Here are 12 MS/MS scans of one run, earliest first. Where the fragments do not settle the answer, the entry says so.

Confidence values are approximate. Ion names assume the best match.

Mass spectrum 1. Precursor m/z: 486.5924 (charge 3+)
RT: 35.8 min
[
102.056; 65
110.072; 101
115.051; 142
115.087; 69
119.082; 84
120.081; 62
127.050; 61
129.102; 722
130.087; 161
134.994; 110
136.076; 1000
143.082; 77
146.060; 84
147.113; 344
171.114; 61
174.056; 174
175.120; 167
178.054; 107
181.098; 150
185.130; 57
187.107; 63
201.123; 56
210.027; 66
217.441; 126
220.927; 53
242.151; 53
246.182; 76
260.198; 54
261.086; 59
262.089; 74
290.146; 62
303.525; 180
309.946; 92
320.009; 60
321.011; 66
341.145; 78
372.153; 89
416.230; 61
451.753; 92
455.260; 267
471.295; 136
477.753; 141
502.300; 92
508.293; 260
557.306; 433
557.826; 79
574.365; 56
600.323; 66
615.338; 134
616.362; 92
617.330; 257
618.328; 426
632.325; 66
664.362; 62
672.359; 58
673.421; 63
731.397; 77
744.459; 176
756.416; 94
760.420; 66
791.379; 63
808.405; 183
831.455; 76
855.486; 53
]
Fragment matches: y1-H2O (129.102), y1 (147.113), y10^2 (508.293), y1-NH3 (130.087), b2 (115.051), y12^2 (615.338), y9^2 (451.753), y11^2 (557.826), y8 (831.455), y6 (632.325), y7 (760.420), y8^2 (416.230), y13^2 (672.359), y2 (260.198)
Ranked matches:
  GGNDVLAAKDDAAIK (0.99)
Monoisotopic mass: 1456.7522 Da
Matched intensity: 27%
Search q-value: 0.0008

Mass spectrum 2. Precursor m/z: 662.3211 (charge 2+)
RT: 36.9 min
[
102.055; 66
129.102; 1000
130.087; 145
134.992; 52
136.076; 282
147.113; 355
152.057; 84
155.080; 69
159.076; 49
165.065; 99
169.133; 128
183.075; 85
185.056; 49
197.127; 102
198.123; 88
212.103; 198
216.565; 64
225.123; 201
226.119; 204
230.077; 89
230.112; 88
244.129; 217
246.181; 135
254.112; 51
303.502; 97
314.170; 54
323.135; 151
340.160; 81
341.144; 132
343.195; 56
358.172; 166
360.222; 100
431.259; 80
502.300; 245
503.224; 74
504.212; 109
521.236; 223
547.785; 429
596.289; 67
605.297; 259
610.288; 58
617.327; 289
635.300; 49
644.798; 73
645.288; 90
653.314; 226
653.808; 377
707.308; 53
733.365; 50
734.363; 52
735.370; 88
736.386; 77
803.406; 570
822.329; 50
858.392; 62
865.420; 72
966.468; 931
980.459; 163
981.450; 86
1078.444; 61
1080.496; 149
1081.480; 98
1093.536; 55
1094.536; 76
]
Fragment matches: y1-H2O (129.102), y8 (966.468), y7 (803.406), y9^2 (547.785), precursor-NH3^2 (653.808), y1 (147.113), y6 (617.327), imm Y (136.076), y10^2 (605.297), y5 (502.300), precursor-H2O^2 (653.314), b4 (521.236), DK internal (244.129), b3 (358.172), y1-NH3 (130.087), y2 (246.181), b3-NH3 (341.144), b4-NH3 (504.212), y3 (360.222), b2 (230.077), b3-H2O (340.160), y4 (431.259), b4-H2O (503.224), y10-H2O^2 (596.289), b9 (1078.444), y3-NH3 (343.195), b5 (707.308), b6 (822.329)
Ranked matches:
  NDKYWDAANVK (0.99)
Monoisotopic mass: 1322.6255 Da
Matched intensity: 67%
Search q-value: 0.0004

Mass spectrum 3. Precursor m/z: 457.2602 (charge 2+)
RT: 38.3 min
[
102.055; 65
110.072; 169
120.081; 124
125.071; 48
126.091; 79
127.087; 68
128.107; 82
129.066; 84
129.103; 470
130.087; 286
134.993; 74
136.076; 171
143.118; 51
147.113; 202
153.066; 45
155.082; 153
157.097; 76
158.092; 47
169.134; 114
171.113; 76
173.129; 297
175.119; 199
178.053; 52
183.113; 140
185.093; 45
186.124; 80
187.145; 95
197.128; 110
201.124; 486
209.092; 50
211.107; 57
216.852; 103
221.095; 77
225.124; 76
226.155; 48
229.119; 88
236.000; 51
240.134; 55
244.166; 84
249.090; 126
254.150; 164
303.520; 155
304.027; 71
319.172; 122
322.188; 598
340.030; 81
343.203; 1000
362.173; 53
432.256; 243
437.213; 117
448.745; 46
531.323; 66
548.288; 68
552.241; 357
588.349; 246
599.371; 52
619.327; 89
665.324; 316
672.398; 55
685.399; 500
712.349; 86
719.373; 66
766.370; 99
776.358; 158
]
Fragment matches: y7^2 (343.203), y7 (685.399), a2 (201.124), y6 (588.349), y4 (432.256), y1 (175.119), VPG internal (254.150), y3 (319.172), b2 (229.119), y5 (531.323), a1 (102.055), b2-H2O (211.107), y1-NH3 (158.092), precursor-NH3^2 (448.745)
Ranked matches:
  EVPGVLGSR (0.95)
Monoisotopic mass: 912.5029 Da
Matched intensity: 35%
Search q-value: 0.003

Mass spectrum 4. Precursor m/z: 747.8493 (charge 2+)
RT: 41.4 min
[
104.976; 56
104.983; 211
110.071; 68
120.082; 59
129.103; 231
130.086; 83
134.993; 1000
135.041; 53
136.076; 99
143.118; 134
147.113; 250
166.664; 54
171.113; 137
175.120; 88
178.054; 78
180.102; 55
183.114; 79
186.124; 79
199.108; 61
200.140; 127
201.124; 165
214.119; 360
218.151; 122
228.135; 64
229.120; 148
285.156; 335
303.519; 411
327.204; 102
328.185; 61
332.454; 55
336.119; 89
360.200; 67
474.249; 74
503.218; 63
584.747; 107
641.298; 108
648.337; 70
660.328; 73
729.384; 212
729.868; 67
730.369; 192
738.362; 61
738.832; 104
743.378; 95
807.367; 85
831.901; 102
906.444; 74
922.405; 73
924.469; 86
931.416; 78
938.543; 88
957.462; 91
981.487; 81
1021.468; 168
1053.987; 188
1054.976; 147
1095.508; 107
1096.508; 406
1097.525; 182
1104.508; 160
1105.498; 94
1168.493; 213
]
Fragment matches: b3 (214.119), y1 (147.113), y1-H2O (129.103), y10 (1168.493), y9 (1021.468), y2-NH3 (201.124), y10-CH4SO (1104.508), y2-H2O (200.140), y2 (218.151), y11^2 (641.298), y10^2 (584.747), b4 (327.204), y9-CH4SO (957.462), y7 (807.367), y1-NH3 (130.086), a3 (186.124), b9-H2O (931.416), y8 (906.444), y6 (660.328), VIM(ox) internal (360.200)
Ranked matches:
  GGVIM(ox)DVM(ox)NAEQAK (0.99)
Monoisotopic mass: 1493.6854 Da
Matched intensity: 32%
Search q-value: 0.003

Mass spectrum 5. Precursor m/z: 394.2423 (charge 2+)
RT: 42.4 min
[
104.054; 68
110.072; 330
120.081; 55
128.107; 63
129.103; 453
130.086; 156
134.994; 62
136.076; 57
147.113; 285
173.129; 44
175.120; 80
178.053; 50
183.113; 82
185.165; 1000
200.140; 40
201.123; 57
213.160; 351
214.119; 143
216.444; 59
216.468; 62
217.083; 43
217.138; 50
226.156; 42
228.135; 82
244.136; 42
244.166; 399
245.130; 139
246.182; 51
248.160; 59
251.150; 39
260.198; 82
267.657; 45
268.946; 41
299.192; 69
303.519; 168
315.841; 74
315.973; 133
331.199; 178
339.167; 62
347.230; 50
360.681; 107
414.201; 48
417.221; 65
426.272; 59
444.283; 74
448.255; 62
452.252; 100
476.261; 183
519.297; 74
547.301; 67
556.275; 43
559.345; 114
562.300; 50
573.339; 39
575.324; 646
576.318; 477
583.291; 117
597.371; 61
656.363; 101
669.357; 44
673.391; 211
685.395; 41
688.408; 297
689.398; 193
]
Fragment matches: a2 (185.165), y5 (575.324), y1-H2O (129.103), y2 (244.166), b2 (213.160), y6 (688.408), y1 (147.113), y3 (331.199), y1-NH3 (130.086), LM internal (245.130), LS-H2O internal (183.113), y4 (444.283), imm M (104.054), y4-H2O (426.272), LS internal (201.123), LM-CO internal (217.138), LS-CO internal (173.129), y2-H2O (226.156)
Ranked matches:
  VLMLSPK (0.98)
Monoisotopic mass: 786.4673 Da
Matched intensity: 51%
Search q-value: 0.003

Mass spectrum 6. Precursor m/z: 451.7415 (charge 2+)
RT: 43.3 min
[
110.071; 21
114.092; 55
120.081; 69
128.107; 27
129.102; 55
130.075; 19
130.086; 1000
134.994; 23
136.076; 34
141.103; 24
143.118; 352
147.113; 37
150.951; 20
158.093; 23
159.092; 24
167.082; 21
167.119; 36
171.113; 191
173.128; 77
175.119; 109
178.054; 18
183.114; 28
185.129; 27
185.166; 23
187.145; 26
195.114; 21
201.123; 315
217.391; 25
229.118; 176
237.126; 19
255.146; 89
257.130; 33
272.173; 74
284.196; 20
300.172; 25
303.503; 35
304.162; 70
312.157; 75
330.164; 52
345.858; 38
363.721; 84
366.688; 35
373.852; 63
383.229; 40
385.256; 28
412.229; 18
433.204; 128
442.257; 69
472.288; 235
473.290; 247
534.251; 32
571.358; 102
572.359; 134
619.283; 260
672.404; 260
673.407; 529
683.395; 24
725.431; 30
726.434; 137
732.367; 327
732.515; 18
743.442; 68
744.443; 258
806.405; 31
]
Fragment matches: a2 (143.118), y5 (732.367), y4 (619.283), b2 (171.113), y3 (433.204), y1 (175.119), y2 (304.162), y5^2 (366.688), imm W (159.092), y1-NH3 (158.093), b3 (284.196)
Ranked matches:
  AVLWEER (0.70)
  other (0.30)

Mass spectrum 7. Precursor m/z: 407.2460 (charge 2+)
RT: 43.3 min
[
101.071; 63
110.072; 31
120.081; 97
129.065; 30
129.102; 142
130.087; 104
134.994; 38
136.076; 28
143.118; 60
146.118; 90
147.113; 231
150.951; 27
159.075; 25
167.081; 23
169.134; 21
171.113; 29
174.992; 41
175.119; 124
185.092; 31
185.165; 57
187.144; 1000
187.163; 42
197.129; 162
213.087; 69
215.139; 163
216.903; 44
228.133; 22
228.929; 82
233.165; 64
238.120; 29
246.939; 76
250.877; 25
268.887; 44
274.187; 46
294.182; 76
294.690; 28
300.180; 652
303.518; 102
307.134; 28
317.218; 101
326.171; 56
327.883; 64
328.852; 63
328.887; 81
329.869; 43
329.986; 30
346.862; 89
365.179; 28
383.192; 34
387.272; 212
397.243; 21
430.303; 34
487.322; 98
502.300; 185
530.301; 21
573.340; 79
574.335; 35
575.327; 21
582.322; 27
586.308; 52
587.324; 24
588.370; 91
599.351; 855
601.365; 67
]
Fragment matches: nothing assigned
Ranked matches: unassigned

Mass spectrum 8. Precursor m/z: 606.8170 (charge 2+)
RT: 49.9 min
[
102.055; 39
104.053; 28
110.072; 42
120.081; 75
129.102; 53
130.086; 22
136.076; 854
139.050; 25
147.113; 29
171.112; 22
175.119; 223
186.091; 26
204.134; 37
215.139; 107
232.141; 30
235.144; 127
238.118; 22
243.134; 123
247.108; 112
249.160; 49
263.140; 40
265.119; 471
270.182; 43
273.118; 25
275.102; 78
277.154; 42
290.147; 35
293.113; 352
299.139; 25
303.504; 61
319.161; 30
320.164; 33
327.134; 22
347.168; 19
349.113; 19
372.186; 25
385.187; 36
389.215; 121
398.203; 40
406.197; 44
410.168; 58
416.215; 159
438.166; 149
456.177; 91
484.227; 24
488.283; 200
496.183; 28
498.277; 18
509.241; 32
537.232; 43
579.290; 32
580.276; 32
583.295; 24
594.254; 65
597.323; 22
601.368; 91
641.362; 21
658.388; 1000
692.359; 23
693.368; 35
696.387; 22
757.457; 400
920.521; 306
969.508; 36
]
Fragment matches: y6 (658.388), imm Y (136.076), a2 (265.119), y7 (757.457), b2 (293.113), y8 (920.521), y1 (175.119), y4 (488.283), b3-H2O (438.166), YV-CO internal (235.144), y3 (389.215), b3 (456.177), y5 (601.368), b2-H2O (275.102), b5-H2O (594.254), b4-H2O (537.232), VGL internal (270.182), YV internal (263.140), a1 (102.055), y2 (290.147), YVG internal (320.164), y3-NH3 (372.186), y2-NH3 (273.118), YY-CO internal (299.139), YY internal (327.134), GL internal (171.112), y6-NH3 (641.362)
Ranked matches:
  EYYVGLVVDR (0.99)
Monoisotopic mass: 1211.6186 Da
Matched intensity: 75%
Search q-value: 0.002

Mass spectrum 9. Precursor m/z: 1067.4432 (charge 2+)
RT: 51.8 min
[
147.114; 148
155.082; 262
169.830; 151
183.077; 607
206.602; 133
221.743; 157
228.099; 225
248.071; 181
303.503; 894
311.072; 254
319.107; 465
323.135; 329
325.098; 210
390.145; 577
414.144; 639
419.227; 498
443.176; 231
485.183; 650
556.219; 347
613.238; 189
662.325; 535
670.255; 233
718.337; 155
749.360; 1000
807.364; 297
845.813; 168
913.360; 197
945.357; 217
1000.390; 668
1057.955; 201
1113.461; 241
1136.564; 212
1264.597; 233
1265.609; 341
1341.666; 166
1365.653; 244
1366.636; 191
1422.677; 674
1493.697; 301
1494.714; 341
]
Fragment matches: nothing assigned
Ranked matches: unidentified

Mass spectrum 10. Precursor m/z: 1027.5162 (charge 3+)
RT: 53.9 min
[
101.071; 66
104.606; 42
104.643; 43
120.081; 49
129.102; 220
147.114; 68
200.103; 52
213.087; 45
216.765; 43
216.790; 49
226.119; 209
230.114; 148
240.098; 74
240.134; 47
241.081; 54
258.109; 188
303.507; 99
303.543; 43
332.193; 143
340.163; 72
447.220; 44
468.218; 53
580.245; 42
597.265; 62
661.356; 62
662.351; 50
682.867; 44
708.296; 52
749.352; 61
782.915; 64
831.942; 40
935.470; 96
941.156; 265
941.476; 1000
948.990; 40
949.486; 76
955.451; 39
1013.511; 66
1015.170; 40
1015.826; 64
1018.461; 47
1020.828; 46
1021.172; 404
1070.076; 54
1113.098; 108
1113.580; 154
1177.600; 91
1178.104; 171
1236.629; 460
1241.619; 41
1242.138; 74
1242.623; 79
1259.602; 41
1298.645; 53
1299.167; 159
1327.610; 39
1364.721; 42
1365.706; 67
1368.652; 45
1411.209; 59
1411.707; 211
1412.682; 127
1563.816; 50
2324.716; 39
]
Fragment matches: nothing assigned
Ranked matches: none found

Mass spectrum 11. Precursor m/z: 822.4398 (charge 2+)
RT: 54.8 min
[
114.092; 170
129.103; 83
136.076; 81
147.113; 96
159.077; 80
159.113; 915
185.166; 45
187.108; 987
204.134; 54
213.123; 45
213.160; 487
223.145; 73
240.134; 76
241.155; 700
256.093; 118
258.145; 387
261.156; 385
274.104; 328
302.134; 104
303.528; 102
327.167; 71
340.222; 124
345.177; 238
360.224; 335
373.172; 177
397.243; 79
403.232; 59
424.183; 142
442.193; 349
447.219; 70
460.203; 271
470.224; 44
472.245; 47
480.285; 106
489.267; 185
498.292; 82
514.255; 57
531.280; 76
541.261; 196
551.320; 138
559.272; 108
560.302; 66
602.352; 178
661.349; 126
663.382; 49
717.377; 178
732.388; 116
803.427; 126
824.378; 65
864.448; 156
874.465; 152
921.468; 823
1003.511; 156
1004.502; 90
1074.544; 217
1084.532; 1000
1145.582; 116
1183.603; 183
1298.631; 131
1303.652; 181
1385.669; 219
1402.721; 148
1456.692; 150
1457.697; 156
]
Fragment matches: nothing assigned
Ranked matches: unknown

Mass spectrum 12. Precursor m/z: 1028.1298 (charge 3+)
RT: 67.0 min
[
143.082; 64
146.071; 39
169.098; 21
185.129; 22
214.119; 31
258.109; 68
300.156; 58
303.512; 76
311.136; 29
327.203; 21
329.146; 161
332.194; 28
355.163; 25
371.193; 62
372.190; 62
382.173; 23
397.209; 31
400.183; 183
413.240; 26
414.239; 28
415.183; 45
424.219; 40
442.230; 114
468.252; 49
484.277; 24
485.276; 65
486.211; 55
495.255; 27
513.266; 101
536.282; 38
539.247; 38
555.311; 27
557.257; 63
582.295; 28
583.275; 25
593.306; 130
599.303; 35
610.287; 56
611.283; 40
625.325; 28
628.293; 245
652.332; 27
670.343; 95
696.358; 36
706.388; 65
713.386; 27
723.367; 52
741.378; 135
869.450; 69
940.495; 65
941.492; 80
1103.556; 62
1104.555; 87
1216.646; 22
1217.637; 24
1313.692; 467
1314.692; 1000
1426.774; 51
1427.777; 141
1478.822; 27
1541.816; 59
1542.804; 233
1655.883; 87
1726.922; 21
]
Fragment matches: nothing assigned
Ranked matches: none found

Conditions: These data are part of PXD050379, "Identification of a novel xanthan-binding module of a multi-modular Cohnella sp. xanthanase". Material from Cohnella sp. was analysed. Culture supernatants in LDS buffer, short NuPAGE run, in-gel trypsin digestion; nanoLC C18 110 min gradient on Q Exactive HF-X, positive DDA HCD; MaxQuant LFQ. Experimental condition: strain: 56 VKM B-36720; genome: JAZDQE000000000; material: culture supernatant (secretome); extract: in-gel tryptic digest. The protease used was trypsin. Fragment ions were generated by HCD.